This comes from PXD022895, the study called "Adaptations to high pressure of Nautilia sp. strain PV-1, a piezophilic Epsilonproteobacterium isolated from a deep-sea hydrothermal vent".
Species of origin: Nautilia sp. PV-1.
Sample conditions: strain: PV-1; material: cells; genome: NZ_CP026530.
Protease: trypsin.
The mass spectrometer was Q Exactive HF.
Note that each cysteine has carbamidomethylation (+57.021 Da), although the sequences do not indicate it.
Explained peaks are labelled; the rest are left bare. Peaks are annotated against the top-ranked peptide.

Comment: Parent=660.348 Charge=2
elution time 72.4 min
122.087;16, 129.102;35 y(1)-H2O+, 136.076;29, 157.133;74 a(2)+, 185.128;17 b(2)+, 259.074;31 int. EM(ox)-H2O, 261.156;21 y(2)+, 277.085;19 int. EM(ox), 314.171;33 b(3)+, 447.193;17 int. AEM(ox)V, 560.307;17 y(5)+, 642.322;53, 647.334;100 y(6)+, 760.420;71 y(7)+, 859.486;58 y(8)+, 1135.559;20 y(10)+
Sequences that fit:
#1 IAEM(ox)VLSGEINK: very high
Source protein: Acetylglutamate kinase (argB, B9L987)
Residues: 95-106
Measured neutral mass: 1318.681 Da